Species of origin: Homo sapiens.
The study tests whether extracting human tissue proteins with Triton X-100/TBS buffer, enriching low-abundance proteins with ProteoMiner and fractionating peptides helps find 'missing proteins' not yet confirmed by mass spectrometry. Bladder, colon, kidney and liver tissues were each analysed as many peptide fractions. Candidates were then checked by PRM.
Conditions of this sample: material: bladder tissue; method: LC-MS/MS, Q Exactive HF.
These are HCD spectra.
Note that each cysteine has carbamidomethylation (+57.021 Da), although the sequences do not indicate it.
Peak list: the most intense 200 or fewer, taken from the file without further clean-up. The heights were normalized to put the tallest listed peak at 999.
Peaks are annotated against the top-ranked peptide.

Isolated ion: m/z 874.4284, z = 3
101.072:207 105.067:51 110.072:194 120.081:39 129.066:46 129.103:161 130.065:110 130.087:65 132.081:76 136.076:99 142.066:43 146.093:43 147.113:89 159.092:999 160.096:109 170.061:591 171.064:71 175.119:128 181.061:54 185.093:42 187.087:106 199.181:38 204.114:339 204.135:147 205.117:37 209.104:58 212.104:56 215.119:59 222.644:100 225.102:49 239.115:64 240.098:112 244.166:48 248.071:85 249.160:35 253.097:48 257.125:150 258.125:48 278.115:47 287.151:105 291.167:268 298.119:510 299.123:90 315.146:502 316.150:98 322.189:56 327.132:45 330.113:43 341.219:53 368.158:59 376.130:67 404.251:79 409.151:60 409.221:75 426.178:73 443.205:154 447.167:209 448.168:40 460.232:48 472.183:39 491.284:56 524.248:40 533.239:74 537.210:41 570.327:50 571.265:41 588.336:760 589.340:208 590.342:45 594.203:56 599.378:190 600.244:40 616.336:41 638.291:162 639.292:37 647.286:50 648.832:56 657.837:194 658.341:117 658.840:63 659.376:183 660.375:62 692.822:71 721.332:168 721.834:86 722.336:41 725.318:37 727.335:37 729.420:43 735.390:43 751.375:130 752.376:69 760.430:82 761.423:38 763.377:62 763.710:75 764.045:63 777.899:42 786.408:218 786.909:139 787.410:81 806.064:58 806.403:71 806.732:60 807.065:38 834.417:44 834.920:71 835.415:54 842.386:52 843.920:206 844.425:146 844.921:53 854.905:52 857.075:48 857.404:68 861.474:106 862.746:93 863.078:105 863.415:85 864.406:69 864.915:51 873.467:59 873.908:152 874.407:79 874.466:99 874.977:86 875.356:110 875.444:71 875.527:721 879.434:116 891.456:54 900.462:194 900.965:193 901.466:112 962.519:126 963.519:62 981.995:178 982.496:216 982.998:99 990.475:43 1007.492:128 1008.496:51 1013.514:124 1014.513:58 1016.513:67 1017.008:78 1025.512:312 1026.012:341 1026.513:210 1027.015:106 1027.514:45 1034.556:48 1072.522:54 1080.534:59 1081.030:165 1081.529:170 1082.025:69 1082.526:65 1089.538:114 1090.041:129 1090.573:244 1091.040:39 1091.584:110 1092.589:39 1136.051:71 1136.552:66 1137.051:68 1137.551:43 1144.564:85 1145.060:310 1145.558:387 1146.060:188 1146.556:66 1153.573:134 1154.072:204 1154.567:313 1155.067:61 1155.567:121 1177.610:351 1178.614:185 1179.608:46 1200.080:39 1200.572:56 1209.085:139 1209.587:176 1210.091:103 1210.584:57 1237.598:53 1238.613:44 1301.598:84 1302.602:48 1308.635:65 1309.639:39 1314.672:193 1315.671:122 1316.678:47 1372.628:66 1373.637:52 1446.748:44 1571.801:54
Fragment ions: y1 +K (147.113) | y2 +G (204.135) | y3 +S (291.167) | y4 +L (404.251) | y5 +S (491.284) | y6 +P (588.336) | y7 +A (659.376) | y8 +T (760.430) | y9 +T (861.474) | y10 +T (962.519) | y12 +GA (1090.573) | y13 +S (1177.610) | y14 +H (1314.672) | y14++ (657.837) | y17 +SGI (1571.801) | y17++ (786.408) | y18++ +D (843.920) | y19++ +L (900.462) | y20++ +Y (981.995) | y21++ +S (1025.512) | y22++ +Q (1089.538) | y23++ +Q (1153.573) | b2 +WQ (315.146) | b3 +Q (443.205) | b4 +Q (571.265) | b23++ (1209.085) | b24++ +G (1237.598) | y1-H2O (129.103) | y1-NH3 (130.087) | y6-H2O (570.327) | y14-H2O++ (648.832) | y17-NH3++ (777.899) | y18-H2O++ (834.920) | y19-H2O++ (891.456) | y22-H2O++ (1080.534) | y22-NH3++ (1081.030) | y23-H2O++ (1144.564) | y23-NH3++ (1145.060) | b2-NH3 (298.119) | b3-NH3 (426.178) | b23-H2O++ (1200.080) | a2 (287.151) | int(GA) (129.066) | int(PS) (185.093) | int(QQ) (257.125) | int(LDS) (316.150) | immonium Q (101.072) | immonium H (110.072) | immonium Y (136.076) | immonium W (159.092) | immonium W 13C (160.096) | b2-NH3 13C (299.123) | y6 13C (589.340) | y6 13C2 (590.342) | y14++ 13C (658.341) | y14++ 13C2 (658.840) | y7 13C (660.375) | y17++ 13C (786.909) | y17++ 13C2 (787.410) | y18-H2O++ 13C (835.415) | y18++ 13C (844.425) | y18++ 13C2 (844.921) | y19++ 13C (900.965) | y19++ 13C2 (901.466) | y10 13C (963.519) | y20++ 13C (982.496) | y20++ 13C2 (982.998) | y21++ 13C (1026.012) | y21++ 13C2 (1026.513) | y21++ 13C3 (1027.015) | y22-NH3++ 13C (1081.529) | y22-NH3++ 13C2 (1082.025) | y22-NH3++ 13C3 (1082.526) | y22++ 13C (1090.041) | y12 13C (1091.584) | y12 13C2 (1092.589) | y23-NH3++ 13C (1145.558) | y23-NH3++ 13C2 (1146.060) | y23-NH3++ 13C3 (1146.556) | y23++ 13C (1154.072) | y23++ 13C2 (1154.567) | y23++ 13C3 (1155.067) | y13 13C (1178.614) | y13 13C2 (1179.608) | b23-H2O++ 13C (1200.572) | b23++ 13C (1209.587) | b23++ 13C2 (1210.091) | b23++ 13C3 (1210.584) | y14 13C (1315.671) | y14 13C2 (1316.678)
Putative peptide: WQQQSYLDSGIHSGATTTAPSLSGK selected as M+1 90%
Molecular formula: C113H174N32O40
Calculated monoisotopic mass: 2619.2565 Da
Neutral mass: 2620.263 Da (M+1 peak)
Stretches of unproven order: W1-Q2, S9-I11, G14-A15